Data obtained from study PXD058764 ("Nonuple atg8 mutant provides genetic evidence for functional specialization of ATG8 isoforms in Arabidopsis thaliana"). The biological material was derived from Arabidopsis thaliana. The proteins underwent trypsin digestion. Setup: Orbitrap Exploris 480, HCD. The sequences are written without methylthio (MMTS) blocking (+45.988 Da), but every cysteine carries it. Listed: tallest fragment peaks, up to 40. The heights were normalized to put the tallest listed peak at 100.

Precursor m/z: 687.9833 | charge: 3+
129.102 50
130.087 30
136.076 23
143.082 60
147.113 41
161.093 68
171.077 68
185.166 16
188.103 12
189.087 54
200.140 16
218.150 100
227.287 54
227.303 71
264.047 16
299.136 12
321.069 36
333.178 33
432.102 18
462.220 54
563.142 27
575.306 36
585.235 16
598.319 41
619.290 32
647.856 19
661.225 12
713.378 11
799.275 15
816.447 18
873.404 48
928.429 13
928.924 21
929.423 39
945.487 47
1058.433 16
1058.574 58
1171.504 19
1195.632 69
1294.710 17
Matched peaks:
y2 218.150
y10 1195.632
a2 161.093
b2-H2O 171.077
y9 1058.574
y4 462.220
b2 189.087
y1-H2O 129.102
y15++ 873.404
y8 945.487
y1 147.113
y10++ 598.319
y16-NH3++ isotope 929.423
internal-GCN 321.069
y5 575.306
y3 333.178
y1-NH3 130.087
y16-NH3++ 928.924
y11++ 647.856
y7 816.447
y11 1294.710
y2-H2O 200.140
internal-CN 264.047
y16-H2O++ 928.429
b3-H2O 299.136
y12++ 713.378
Rank 1: STQGCNMVHLEQIIEDAK, 99%
Chemical formula: C84H140N24O30S3; Theoretical neutral mass: 2060.9329 Da; Error: -2.4 ppm; Bond coverage: 13 of 17; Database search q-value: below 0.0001; Measured neutral mass: 2060.928 Da; Stretches of unproven order: S1-T2, G4-N6, Q12-I13